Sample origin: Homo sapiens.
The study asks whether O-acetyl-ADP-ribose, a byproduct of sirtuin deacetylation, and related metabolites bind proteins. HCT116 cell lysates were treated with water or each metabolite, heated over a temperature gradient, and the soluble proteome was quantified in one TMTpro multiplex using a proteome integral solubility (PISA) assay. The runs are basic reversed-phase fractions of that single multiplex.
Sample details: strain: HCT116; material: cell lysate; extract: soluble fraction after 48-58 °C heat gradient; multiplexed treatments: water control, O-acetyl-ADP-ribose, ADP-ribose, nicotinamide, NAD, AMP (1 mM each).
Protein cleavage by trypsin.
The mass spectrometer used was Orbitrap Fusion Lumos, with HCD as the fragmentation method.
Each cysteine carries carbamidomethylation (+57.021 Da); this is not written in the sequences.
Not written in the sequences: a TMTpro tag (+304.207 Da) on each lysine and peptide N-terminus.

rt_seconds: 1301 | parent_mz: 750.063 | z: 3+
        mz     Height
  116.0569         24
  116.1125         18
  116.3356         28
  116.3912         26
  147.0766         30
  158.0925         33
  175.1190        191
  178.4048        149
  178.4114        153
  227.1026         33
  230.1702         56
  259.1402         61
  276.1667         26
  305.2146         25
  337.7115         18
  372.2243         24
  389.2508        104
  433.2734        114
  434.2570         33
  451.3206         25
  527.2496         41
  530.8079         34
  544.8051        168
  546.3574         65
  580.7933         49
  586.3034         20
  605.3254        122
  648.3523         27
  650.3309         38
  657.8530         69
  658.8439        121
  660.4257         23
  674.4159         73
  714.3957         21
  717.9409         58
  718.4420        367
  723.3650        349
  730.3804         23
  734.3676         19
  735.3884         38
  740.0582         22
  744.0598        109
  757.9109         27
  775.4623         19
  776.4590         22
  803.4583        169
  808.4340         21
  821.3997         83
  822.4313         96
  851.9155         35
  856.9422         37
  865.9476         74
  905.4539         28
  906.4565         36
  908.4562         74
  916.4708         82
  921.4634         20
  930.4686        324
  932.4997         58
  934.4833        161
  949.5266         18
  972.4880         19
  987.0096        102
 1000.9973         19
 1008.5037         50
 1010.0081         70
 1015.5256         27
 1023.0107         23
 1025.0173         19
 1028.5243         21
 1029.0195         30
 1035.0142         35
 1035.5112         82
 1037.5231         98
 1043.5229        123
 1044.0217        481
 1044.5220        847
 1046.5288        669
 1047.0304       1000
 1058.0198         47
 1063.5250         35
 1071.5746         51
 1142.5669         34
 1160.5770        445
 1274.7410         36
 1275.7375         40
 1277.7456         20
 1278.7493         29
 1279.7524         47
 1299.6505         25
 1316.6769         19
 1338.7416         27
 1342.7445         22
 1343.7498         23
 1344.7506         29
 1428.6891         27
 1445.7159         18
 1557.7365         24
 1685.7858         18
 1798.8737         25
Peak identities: 175.12 y1, 276.17 y2, 389.25 y3, 605.33 y5, 734.37 y6, 821.40 y7, 934.48 y8, 1063.53 y9, 1160.58 y10, 580.79 y10^2, 1316.68 y11, 658.84 y11^2, 1445.72 y12, 723.37 y12^2, 851.92 y14^2, 908.46 y15^2, 433.27 b1, 546.36 b2, 674.42 b3, 803.46 b4, 932.50 b5, 544.81 b6^2, 657.85 b8^2, 714.40 b9^2, 757.91 b10^2, 822.43 b11^2, 865.95 b12^2, 930.47 b13^2, 987.01 b14^2, 158.09 y1-17, 259.14 y2-17, 372.22 y3-17, 916.47 y8-18, 1142.57 y10-18, 1299.65 y11-17, 650.33 y11-17^2, 1428.69 y12-17, 1557.74 y13-17, 1685.79 y14-17, 1798.87 y15-17, 1071.57 b6-17, 856.94 b12-18^2, 921.46 b13-18^2, 1028.52 b15-18^2, 1029.02 b15-17^2, 775.46 a4, 744.06 p-18^3, 227.10 int PE, 305.21 cleaved tag
Peptide candidates: {"QLQEERPELSESELTR": "99%"}
PTMs: only the fixed ones; Formula: C88[13C]7H159N25[15N]2O35; Share of listed intensity explained: 43%; Bond coverage: 15 of 15; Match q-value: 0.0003; From protein: Nucleolar transcription factor 1 (UBTF, P17480); Taxon: Homo sapiens; Neutral mass: 2247.167 Da